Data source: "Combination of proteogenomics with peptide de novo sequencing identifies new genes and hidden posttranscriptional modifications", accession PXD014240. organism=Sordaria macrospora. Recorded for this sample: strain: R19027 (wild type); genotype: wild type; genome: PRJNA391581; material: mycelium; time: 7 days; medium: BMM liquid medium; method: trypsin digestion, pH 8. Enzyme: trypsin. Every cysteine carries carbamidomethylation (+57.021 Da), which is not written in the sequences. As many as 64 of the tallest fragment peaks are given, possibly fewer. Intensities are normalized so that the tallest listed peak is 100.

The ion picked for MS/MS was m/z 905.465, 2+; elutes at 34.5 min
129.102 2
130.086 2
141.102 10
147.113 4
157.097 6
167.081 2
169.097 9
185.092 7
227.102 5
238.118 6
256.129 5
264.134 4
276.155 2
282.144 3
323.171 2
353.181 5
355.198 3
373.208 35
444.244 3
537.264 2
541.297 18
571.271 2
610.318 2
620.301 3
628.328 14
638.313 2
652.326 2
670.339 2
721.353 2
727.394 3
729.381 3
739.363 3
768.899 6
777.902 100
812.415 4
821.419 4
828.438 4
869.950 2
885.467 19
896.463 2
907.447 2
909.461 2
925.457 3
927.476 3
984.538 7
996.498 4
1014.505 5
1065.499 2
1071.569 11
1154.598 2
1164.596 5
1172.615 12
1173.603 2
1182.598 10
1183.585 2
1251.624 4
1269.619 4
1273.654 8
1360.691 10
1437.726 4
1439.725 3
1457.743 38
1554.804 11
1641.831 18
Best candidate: APSPPSTTSVGTVSPAPEK - 0.99
Mods: none; Calculated monoisotopic mass: 1808.9156 Da; Bond coverage: 18 of 18; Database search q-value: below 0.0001; Protein match: 5',5'''-P-1,P-4-tetraphosphate phosphorylase 2 (SMACR_12879, A0A8S8ZGK1); Organism: Sordaria macrospora
Ions assigned:
| m/z | ion |
|---|---|
| 129.10 | y1-H2O |
| 130.09 | y1-NH3 |
| 141.10 | a2 |
| 147.11 | y1 |
| 157.10 | internal-VG |
| 167.08 | internal-PS-H2O |
| 169.10 | b2 |
| 185.09 | internal-PS |
| 227.10 | internal-PE |
| 238.12 | b3-H2O |
| 256.13 | b3 |
| 264.13 | internal-PSP-H2O |
| 276.16 | y2 |
| 282.14 | internal-PSP |
| 353.18 | b4 |
| 355.20 | y3-H2O |
| 373.21 | y3 |
| 444.24 | y4 |
| 537.26 | b6 |
| 541.30 | y5 |
| 571.27 | internal-PPSTTS |
| 610.32 | y6-H2O |
| 620.30 | b7-H2O |
| 628.33 | y6 |
| 638.31 | b7 |
| 721.35 | b8-H2O |
| 727.39 | y7 |
| 729.38 | y15^2 |
| 739.36 | b8 |
| 768.90 | y16-H2O^2 |
| 777.90 | y16^2 |
| 812.42 | y17-H2O^2 |
| 821.42 | y17^2 |
| 828.44 | y8 |
| 869.95 | y18^2 |
| 885.47 | y9 |
| 896.46 | parent-H2O^2 |
| 907.45 | b10-H2O |
| 925.46 | b10 |
| 984.54 | y10 |
| 1071.57 | y11 |
| 1154.60 | y12-H2O |
| 1164.60 | b13-H2O |
| 1172.62 | y12 |
| 1182.60 | b13 |
| 1251.62 | b14-H2O |
| 1269.62 | b14 |
| 1273.65 | y13 |
| 1360.69 | y14 |
| 1437.73 | b16 |
| 1439.73 | y15-H2O |
| 1457.74 | y15 |
| 1554.80 | y16 |
| 1641.83 | y17 |